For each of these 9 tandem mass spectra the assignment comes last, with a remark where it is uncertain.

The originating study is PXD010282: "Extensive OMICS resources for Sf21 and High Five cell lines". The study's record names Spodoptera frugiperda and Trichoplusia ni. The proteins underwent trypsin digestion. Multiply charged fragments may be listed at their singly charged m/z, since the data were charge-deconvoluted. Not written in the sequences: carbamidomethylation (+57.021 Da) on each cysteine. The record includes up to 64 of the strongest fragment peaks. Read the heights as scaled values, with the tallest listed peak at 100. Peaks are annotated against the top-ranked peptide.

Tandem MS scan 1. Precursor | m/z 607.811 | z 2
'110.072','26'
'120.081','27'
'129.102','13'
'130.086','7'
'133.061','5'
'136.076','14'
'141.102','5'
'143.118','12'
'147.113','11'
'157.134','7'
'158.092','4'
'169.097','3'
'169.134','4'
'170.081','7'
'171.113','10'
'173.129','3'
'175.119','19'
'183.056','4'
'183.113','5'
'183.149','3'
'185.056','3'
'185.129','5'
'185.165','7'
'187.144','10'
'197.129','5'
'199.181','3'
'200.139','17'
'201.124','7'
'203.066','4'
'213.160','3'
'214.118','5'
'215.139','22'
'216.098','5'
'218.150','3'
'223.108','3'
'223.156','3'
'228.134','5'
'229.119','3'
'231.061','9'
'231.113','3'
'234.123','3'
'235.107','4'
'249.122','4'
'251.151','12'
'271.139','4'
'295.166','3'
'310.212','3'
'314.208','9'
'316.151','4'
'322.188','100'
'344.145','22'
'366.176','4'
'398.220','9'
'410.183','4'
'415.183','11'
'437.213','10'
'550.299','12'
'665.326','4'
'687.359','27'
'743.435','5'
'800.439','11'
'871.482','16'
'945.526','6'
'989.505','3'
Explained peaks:
* 110.072 = imm(H)
* 120.081 = imm(F)
* 157.134 = int(IA-CO)
* 158.092 = y1-NH3
* 175.119 = y1
* 185.129 = int(IA)
* 201.124 = int(DI-CO)
* 203.066 = a2
* 223.156 = int(LH-CO)
* 229.119 = int(DI)
* 231.061 = b2
* 251.151 = int(LH)
* 316.151 = a3
* 322.188 = y2
* 344.145 = b3
* 366.176 = int(HLN[+0.9840])
* 415.183 = b4
* 437.213 = y3
* 550.299 = y4
* 665.326 = b6
* 687.359 = y5
* 800.439 = y6
* 871.482 = y7
Likeliest peptide: DDIALHLN[+0.9840]FR
Confidence: confident, 99%
Lower-ranked matches: none in contention
Formula: C54H83N15O17; Theoretical neutral mass: 1213.6091 Da; Intensity explained: 57%

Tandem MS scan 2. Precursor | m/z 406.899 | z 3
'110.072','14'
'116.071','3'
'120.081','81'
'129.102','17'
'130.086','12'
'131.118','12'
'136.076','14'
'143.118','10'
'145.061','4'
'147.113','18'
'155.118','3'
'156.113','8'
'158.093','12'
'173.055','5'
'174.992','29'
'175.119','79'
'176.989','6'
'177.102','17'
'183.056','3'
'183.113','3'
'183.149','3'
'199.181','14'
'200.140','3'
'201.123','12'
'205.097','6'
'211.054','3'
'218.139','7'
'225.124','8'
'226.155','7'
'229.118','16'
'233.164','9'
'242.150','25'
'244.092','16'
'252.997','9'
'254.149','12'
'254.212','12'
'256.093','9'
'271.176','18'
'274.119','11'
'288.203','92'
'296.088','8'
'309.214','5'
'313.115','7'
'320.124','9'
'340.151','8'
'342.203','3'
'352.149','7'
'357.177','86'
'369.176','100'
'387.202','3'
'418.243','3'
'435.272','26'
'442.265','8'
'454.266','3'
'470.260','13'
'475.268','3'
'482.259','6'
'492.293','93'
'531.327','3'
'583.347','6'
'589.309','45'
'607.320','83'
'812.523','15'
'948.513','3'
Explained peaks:
* 120.081 = imm(F)
* 158.093 = y1-NH3
* 175.119 = y1
* 218.139 = y3(2+)
* 242.150 = b3
* 418.243 = y3-NH3
* 435.272 = y3
* 442.265 = b5
* 475.268 = y4-NH3
* 492.293 = y4
Likeliest peptide: ALGVTGVEGIFR
Confidence: tentative, 50%
Lower-ranked matches: ALGVTGVEGFIR, doubtful, 10%; something unlisted, tentative, 40%
The order of two neighbouring residues is in doubt.

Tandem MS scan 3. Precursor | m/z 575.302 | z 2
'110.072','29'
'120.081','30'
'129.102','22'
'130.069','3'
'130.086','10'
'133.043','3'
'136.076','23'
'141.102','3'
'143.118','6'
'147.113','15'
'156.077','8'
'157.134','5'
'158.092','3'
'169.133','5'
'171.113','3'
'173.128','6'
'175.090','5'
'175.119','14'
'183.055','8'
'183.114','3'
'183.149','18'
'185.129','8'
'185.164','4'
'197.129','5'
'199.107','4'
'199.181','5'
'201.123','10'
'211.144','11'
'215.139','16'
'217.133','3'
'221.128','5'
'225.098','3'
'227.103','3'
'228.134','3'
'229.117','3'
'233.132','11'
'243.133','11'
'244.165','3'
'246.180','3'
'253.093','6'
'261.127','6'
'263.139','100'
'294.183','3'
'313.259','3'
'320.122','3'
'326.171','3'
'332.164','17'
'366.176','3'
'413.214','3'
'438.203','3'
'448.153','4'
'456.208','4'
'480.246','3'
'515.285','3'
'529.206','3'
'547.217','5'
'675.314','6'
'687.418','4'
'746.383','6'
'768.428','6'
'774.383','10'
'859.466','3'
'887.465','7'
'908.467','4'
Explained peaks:
* 120.081 = imm(F)
* 133.043 = imm(C(cam))
* 211.144 = b2-NH3
* 263.139 = y2
* 448.153 = int(TADC)
* 515.285 = b5
* 675.314 = b6
* 746.383 = a7
* 774.383 = b7
* 859.466 = a8
* 887.465 = b8
Likeliest peptide: KVTADCVLPF
Confidence: leaning, 65%
Lower-ranked matches: something unlisted, doubtful, 35%

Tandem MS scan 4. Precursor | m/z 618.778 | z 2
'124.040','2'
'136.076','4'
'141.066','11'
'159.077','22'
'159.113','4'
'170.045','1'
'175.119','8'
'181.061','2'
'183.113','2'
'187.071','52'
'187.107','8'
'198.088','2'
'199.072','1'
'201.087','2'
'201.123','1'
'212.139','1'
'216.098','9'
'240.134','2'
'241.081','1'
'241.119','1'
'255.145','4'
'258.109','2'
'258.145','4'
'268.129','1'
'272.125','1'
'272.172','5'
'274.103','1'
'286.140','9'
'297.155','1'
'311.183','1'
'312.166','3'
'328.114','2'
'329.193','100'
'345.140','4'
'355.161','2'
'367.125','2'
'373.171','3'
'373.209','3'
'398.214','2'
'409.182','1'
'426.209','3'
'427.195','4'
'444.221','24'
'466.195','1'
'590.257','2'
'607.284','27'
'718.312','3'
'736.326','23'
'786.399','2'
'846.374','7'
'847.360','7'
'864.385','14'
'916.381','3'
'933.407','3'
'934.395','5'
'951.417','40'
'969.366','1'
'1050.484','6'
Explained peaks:
* 136.076 = imm(Y)
* 159.077 = a2
* 159.113 = int(VS-CO)
* 175.119 = y1
* 187.071 = b2
* 187.107 = int(VS)
* 198.088 = int(SQ-H2O)
* 216.098 = int(SQ)
* 255.145 = y2-NH3
* 258.109 = int(QE)
* 258.145 = a3
* 268.129 = b3-H2O
* 272.172 = y2
* 286.140 = b3
* 311.183 = y3-H2O
* 312.166 = y3-NH3
* 329.193 = y3
* 345.140 = int(SQE)
* 355.161 = b4-H2O
* 373.171 = b4
* 426.209 = y4-H2O
* 427.195 = y4-NH3
* 444.221 = y4
* 607.284 = y5
* 718.312 = y6-H2O
* 736.326 = y6
* 846.374 = y7-H2O
* 847.360 = y7-NH3
* 864.385 = y7
* 933.407 = y8-H2O
* 934.395 = y8-NH3
* 951.417 = y8
* 1050.484 = y9
Likeliest peptide: GEVSQEYN[+0.9840]GPR
Confidence: confident, 99%
Lower-ranked matches: none in contention
Formula: C51H77N15O21; Theoretical neutral mass: 1235.5418 Da; Intensity explained: 89%

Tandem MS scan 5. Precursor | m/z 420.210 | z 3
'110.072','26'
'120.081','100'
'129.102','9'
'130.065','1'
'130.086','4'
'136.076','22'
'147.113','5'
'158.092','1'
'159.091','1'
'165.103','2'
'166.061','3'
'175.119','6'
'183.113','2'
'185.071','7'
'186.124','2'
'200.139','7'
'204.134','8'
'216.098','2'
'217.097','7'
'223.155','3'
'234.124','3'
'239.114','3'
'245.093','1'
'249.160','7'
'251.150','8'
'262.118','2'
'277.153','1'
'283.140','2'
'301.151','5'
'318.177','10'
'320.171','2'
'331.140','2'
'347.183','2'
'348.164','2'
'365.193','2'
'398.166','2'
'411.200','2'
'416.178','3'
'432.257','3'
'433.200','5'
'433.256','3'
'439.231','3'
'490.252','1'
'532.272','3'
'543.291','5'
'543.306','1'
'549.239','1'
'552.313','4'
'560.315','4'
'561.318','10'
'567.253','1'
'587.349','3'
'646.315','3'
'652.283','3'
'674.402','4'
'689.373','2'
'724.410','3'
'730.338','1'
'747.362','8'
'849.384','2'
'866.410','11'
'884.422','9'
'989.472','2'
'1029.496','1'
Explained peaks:
* 110.072 = imm(H)
* 120.081 = imm(F)
* 129.102 = y1-H2O
* 130.086 = y1-NH3
* 147.113 = y1
* 186.124 = y2-H2O
* 204.134 = y2
* 216.098 = int(TN)
* 223.155 = int(LH-CO)
* 234.124 = a2
* 239.114 = int(HT)
* 245.093 = b2-NH3
* 251.150 = int(LH)
* 262.118 = b2
* 301.151 = y3-NH3
* 318.177 = y3
* 365.193 = int(NLH)
* 416.178 = y4-NH3
* 433.200 = y4
* 490.252 = y9-H2O(2+)
* 532.272 = y5
* 646.315 = y6
* 730.338 = y7-NH3
* 747.362 = y7
* 866.410 = y8-H2O
* 884.422 = y8
Likeliest peptide: FNLHTNVDNGK
Confidence: confident, 99%
Lower-ranked matches: none in contention
Formula: C54H83N17O18; Theoretical neutral mass: 1257.6102 Da; Intensity explained: 64%

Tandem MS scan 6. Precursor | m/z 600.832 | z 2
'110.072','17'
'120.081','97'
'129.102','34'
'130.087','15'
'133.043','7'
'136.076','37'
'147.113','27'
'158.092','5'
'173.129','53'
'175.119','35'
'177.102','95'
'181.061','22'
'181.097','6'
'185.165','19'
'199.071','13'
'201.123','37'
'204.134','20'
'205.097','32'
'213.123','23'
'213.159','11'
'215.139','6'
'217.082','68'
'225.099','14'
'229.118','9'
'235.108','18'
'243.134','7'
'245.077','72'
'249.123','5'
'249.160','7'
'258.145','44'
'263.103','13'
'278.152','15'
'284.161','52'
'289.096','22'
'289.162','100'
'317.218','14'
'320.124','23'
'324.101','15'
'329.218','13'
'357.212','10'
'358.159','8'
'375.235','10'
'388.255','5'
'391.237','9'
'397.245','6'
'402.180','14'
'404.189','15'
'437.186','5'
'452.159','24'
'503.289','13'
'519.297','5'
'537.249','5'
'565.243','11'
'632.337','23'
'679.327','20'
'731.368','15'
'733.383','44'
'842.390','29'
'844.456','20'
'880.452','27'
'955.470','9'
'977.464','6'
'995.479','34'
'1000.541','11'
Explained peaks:
* 158.092 = y1-NH3
* 173.129 = a2
* 175.119 = y1
* 201.123 = b2
* 258.145 = b3
* 289.162 = y2
* 329.218 = a4
* 357.212 = b4
* 404.189 = y3
* 731.368 = y6
* 844.456 = y7
* 1000.541 = y9
Likeliest peptide: SLGVIEVVN[+0.9840]NR
Confidence: fairly confident, 90%
Lower-ranked matches: SLGVIEVVNN[+0.9840]R, doubtful, 5%
The fragments leave the site open.
Formula: C51H89N15O18; Theoretical neutral mass: 1199.6510 Da; Intensity explained: 24%

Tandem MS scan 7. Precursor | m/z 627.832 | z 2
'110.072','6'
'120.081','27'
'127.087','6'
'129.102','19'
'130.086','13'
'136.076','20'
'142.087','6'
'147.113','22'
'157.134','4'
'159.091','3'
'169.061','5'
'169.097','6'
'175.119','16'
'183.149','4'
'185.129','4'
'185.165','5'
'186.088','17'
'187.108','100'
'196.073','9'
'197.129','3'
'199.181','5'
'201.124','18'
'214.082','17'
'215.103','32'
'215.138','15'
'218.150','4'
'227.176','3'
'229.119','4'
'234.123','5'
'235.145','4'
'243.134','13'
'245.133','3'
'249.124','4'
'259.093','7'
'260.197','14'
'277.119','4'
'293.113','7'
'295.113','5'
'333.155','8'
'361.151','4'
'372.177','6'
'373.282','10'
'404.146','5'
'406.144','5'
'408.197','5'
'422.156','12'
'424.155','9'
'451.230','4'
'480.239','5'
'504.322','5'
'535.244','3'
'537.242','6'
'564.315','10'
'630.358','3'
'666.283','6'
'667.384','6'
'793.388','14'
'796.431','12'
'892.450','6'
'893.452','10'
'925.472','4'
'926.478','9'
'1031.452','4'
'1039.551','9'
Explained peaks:
* 129.102 = y1-H2O
* 130.086 = y1-NH3
* 136.076 = imm(Y)
* 147.113 = y1
* 187.108 = a2
* 215.103 = b2
* 260.197 = y2
* 372.177 = int(LEE)
* 373.282 = y3
* 404.146 = int(EEY-H2O)
* 406.144 = int(EYM-H2O)
* 408.197 = int(YML)
* 422.156 = int(EEY)
* 424.155 = int(EYM)
* 504.322 = y4
* 535.244 = int(LEEY)
* 537.242 = int(EYML)
* 667.384 = y5
* 796.431 = y6
* 925.472 = y7
* 926.478 = y7 13C
Likeliest peptide: DVLEEYMLLK with an M+2 precursor
Confidence: confident, 99%
Lower-ranked matches: none in contention
Formula: C57H93N11O18S; Theoretical neutral mass: 1251.6421 Da; Intensity explained: 49%

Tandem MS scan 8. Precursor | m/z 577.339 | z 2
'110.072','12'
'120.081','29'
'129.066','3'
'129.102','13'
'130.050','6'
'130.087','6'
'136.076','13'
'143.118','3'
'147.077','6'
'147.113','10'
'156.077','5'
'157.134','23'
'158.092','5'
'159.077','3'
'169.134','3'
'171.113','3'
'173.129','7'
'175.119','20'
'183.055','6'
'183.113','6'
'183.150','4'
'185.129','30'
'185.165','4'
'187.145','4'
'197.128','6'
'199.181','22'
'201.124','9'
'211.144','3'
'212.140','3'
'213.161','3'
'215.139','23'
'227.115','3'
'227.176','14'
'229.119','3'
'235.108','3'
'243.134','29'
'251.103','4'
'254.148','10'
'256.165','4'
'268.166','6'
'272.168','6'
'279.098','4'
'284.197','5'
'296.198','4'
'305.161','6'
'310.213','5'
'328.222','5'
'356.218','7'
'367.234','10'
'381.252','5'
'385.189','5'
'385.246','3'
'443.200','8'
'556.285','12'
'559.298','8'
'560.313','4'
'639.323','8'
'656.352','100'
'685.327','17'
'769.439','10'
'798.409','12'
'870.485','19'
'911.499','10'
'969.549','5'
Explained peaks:
* 157.134 = a2
* 158.092 = y1-NH3
* 175.119 = y1
* 185.129 = b2
* 272.168 = y2
* 284.197 = b3
* 367.234 = b4-H2O
* 385.189 = int(PPW[+3.9949])
* 385.246 = b4
* 559.298 = y4
* 639.323 = y5-NH3
* 656.352 = y5
* 769.439 = y6
* 870.485 = y7
* 969.549 = y8
Likeliest peptide: LAVTLPPW[+3.9949]PR
Confidence: fairly confident, 85%
Lower-ranked matches: something unlisted, doubtful, 15%
Formula: C55H88N14O13; Theoretical neutral mass: 1152.6655 Da; Intensity explained: 40%

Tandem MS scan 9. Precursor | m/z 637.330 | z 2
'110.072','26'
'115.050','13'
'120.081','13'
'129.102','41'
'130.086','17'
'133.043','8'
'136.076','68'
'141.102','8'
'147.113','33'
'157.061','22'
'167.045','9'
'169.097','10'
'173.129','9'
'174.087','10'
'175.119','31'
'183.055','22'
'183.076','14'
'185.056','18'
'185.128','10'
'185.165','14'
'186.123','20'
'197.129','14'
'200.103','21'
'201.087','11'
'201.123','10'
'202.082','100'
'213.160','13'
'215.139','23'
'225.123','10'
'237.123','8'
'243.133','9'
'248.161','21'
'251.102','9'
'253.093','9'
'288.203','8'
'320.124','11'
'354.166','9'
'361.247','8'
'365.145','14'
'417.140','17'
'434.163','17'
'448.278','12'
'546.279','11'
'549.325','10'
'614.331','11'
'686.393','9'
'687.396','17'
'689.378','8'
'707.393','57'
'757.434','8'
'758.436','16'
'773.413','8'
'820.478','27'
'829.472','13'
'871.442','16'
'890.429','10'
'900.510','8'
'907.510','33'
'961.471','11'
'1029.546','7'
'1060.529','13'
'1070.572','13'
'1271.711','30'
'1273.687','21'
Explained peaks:
* 129.102 = y1-H2O
* 130.086 = y1-NH3
* 136.076 = imm(Y)
* 147.113 = y1
* 173.129 = int(SI-CO)
* 174.087 = a2
* 185.056 = b2-NH3
* 185.128 = int(IA)
* 197.129 = int(LT-H2O)
* 201.123 = int(SI)
* 202.082 = b2
* 215.139 = int(LT)
* 248.161 = y2
* 251.102 = int(YS)
* 361.247 = y3
* 365.145 = b3
* 434.163 = b4-H2O
* 448.278 = y4
* 549.325 = y5
* 689.378 = y7-H2O
* 707.393 = y7
* 820.478 = y8
* 907.510 = y9
* 1070.572 = y10
Likeliest peptide: SNYSIASTSLTK with an M+2 precursor
Confidence: confident, 99%
Lower-ranked matches: none in contention
Formula: C54H90N14O21; Theoretical neutral mass: 1270.6405 Da; Intensity explained: 52%